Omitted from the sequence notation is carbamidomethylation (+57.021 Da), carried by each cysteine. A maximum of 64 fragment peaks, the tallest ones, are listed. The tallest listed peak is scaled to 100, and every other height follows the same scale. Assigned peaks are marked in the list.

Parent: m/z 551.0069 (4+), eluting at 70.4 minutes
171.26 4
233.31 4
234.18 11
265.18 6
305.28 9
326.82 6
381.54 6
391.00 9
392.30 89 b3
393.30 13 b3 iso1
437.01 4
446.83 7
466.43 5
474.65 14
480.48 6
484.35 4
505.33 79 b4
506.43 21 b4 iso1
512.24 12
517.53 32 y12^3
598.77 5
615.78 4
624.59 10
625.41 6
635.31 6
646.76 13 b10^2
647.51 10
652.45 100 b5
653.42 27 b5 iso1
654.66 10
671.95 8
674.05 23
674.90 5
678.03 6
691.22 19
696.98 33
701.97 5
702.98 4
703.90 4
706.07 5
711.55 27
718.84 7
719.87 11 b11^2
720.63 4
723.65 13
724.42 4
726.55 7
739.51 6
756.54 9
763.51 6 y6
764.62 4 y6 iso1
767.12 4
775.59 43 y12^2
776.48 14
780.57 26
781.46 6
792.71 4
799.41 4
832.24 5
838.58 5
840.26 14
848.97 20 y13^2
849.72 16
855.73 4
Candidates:
1. MLFLM[Oxidation]MCHPNFDKMLEK: strong
Mass error: -1.2 ppm
Matched intensity: 51%
Bonds covered: 5 of 16
Measured neutral mass: 2199.998 Da
Residues whose order the peaks leave open: M1-F3, M6-N10, D12-K17

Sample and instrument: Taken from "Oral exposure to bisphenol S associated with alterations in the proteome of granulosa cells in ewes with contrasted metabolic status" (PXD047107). The origin of the sample is Ovis aries. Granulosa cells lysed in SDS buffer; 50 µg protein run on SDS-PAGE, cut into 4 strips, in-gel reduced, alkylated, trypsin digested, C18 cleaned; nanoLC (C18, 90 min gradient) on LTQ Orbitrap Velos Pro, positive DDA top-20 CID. Sample details: strain: Ile-de-France; material: granulosa cells from preovulatory follicles; fraction: gel band 1. The proteins underwent trypsin digestion. Note that the instrument was LTQ Orbitrap Velos. Fragments were measured at unit resolution, so match them within 0.5 m/z.